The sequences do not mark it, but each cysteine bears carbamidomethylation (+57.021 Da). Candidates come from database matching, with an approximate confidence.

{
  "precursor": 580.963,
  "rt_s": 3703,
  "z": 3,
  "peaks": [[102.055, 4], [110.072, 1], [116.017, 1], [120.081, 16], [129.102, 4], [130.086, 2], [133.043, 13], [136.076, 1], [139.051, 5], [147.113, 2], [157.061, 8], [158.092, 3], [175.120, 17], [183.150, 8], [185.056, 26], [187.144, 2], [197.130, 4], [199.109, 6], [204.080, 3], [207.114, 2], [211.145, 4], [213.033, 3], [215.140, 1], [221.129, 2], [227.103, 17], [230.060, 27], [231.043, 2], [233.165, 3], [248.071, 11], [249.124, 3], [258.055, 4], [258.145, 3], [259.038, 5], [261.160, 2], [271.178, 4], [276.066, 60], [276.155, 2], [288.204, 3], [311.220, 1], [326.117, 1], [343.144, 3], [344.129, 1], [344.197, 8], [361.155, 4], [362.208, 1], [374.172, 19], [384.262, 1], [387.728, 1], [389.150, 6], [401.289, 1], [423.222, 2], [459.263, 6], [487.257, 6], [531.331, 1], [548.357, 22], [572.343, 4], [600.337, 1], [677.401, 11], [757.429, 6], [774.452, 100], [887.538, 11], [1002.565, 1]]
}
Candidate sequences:
* ITFLPIEDSNTSFEK (strong)
Chemical formula: C79H121N17O27
Calculated mass: 1739.8618 Da
Observed mass: 1739.867 Da
Order not shown by the fragments: I1-T2, L4-P5, I6-S12
Ion assignments:
147.113 → y1
276.155 → y2
423.222 → y3
215.140 → b2
362.208 → b3
572.343 → b5
129.102 → y1-H2O
130.086 → y1-NH3
258.145 → y2-H2O
197.130 → b2-H2O
344.197 → b3-H2O
187.144 → a2
102.055 → imm E
120.081 → imm F
Further peaks fit a co-eluting peptide: CDIPEFLLR (2+), giving y1 175.120, b2 276.066, y2 288.204, b3 389.150, y3 401.289, y4 548.357, y5 677.401, y6 774.452, y7 887.538, y8 1002.565

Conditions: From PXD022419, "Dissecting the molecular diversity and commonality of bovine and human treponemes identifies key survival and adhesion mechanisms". Conditions of this sample: material: cell pellet. Digestion was done with trypsin. Mass spectrometer: Q Exactive.